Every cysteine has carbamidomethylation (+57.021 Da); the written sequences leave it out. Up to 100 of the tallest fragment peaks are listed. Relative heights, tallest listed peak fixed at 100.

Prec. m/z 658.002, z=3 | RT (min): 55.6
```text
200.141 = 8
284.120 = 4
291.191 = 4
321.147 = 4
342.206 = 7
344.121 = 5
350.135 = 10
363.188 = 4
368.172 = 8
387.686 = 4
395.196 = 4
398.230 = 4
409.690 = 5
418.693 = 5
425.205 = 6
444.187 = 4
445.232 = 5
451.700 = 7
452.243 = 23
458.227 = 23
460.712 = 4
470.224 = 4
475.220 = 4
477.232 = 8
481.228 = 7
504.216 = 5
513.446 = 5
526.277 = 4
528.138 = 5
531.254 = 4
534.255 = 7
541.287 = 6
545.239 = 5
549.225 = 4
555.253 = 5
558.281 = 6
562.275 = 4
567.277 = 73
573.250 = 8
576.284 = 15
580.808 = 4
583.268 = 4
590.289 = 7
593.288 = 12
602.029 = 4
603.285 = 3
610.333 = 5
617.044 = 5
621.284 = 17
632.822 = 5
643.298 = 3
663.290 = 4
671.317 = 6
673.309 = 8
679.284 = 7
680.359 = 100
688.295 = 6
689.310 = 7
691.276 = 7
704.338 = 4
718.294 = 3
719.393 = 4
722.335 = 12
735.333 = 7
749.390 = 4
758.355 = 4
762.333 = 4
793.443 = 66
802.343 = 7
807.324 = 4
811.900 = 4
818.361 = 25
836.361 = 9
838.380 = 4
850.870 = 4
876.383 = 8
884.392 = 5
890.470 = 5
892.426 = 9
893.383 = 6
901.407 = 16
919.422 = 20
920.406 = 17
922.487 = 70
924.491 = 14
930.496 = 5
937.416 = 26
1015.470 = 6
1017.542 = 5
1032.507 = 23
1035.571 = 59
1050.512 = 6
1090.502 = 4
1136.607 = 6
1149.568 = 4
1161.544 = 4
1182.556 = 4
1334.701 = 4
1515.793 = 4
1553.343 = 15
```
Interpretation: TENIYNTTLEIIDYAAK
Confidence: high
Next best: nothing close
Modified residues: none; Molecular formula: C88H138N20O31; Monoisotopic mass: 1970.9837 Da; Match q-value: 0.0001; Order not shown by the fragments: T1-I4, Y14-K17
Ion assignments:
452.243	y4
567.277	y5
680.359	y6
793.443	y7
922.487	y8
1035.571	y9
1136.607	y10
458.227	b4
621.284	b5
735.333	b6
937.416	b8
1050.512	b9
200.141	y2-H2O
1017.542	y9-H2O
610.333	y11-H2O^2
1334.701	y12-NH3
749.390	y13-NH3^2
603.285	b5-H2O
718.294	b6-NH3
818.361	b7-H2O
919.422	b8-H2O
920.406	b8-NH3
1032.507	b9-H2O
1161.544	b10-H2O
593.288	a5
350.135	int. DYA
445.232	int. TTLE

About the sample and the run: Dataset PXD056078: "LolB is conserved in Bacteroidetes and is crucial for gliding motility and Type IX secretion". The sample is from Flavobacterium johnsoniae. Digest: trypsin. The experiment used timsTOF Pro as its mass spectrometer.